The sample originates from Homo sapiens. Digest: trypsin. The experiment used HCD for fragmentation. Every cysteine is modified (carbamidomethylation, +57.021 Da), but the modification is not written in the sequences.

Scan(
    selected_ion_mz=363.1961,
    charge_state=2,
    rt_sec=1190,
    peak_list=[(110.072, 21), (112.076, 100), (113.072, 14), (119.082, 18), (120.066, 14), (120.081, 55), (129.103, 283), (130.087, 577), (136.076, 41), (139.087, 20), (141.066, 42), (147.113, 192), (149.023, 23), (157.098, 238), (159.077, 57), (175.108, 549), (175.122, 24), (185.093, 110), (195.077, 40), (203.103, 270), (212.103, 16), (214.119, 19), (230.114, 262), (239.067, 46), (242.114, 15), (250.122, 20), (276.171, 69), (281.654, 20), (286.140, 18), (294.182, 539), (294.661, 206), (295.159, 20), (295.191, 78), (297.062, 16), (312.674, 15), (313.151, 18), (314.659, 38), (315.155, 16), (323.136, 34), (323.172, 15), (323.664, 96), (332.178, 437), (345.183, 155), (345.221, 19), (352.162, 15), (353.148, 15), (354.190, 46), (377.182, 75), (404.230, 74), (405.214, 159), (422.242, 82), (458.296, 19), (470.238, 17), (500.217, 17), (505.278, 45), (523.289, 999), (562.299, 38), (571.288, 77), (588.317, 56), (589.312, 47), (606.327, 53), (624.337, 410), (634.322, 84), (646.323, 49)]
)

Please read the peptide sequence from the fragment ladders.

The precursor at m/z 363.1961, charge 2+, has a neutral mass of 724.378 Da.

y ions in order from the C-terminus, measured from water plus a proton (19.018):
y1 147.113: +128.095 = K
y2 294.182: +147.069 = F
y3 422.242: +128.060 = Q
y4 523.289: +101.047 = T
y5 624.337: +101.048 = T
From the final y ion to the full peptide (MH+): 101.05 = T

The assignment is TTTQFK, and calculation gives its mass as 724.376 Da.

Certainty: high, 99%
Interpreted peaks: 147.113 = y1 | 294.182 = y2 | 422.242 = y3 | 523.289 = y4 | 624.337 = y5 | 312.674 = y5²⁺ | 203.103 = b2 | 129.103 = y1-H2O | 130.087 = y1-NH3 | 276.171 = y2-H2O | 404.230 = y3-H2O | 405.214 = y3-NH3 | 505.278 = y4-H2O | 606.327 = y5-H2O | 185.093 = b2-H2O | 286.140 = b3-H2O | 175.108 = a2 | 354.190 = precursor-H2O²⁺ | 212.103 = internal TQ-H2O | 230.114 = internal TQ | 377.182 = internal TQF | 120.081 = imm F